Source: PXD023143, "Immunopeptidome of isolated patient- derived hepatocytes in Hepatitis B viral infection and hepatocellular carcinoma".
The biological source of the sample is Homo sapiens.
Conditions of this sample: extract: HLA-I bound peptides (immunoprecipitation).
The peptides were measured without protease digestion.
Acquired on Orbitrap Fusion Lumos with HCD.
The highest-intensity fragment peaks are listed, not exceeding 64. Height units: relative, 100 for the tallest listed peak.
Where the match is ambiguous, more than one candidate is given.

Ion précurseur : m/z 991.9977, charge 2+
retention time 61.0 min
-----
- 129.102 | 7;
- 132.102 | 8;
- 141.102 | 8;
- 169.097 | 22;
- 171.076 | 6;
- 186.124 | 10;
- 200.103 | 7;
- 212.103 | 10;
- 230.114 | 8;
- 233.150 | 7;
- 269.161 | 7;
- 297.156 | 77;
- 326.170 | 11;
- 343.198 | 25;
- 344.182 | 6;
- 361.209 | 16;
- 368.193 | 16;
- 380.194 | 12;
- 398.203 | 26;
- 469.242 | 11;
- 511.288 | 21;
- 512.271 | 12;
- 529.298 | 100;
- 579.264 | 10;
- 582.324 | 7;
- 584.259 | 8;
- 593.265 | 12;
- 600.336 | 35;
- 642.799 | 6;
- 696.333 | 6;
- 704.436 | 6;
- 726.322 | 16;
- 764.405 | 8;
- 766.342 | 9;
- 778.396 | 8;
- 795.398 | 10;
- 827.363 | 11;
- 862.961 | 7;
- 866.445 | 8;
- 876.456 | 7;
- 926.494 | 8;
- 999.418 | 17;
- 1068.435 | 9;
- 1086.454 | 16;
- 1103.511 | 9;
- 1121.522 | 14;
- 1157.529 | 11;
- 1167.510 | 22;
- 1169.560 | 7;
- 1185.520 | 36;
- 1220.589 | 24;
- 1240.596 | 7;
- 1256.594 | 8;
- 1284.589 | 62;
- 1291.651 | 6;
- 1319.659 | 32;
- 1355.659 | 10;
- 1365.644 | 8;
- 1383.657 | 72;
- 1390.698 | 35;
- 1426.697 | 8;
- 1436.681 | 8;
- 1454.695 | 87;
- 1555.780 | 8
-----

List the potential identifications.
VDAM[Oxidation]GVHTGDSVVVAPAQTL
Confidence: 99%

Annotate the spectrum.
[(132.102, "y1"), (141.102, "AP-CO internal"), (169.097, "AP internal"), (200.103, "AQ internal"), (212.103, "QT-H2O internal"), (230.114, "QT internal"), (233.150, "y2"), (297.156, "PAQ internal"), (343.198, "y3-H2O"), (344.182, "y3-NH3"), (361.209, "y3"), (368.193, "APAQ internal"), (398.203, "PAQT internal"), (511.288, "y5-H2O"), (512.271, "y5-NH3"), (529.298, "y5"), (582.324, "y6-H2O"), (584.259, "b12-H2O++"), (593.265, "b12++"), (600.336, "y6"), (642.799, "b13++"), (726.322, "b7"), (999.418, "b10"), (1068.435, "b11-H2O"), (1086.454, "b11"), (1121.522, "b12-CH4SO"), (1157.529, "a12"), (1167.510, "b12-H2O"), (1185.520, "b12"), (1220.589, "b13-CH4SO"), (1256.594, "a13"), (1284.589, "b13"), (1319.659, "b14-CH4SO"), (1355.659, "a14"), (1365.644, "b14-H2O"), (1383.657, "b14"), (1390.698, "b15-CH4SO"), (1426.697, "a15"), (1436.681, "b15-H2O"), (1454.695, "b15")]

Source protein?
Carbamoyl-phosphate synthase [ammonia], mitochondrial (CPS1, P31327), residues 653 to 672.

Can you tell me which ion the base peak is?
The ion y5 accounts for m/z 529.298: the last 5 residues (PAQTL), charge 1+.

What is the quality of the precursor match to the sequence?
Error in ppm: +1.5 (calculated m/z 991.9962).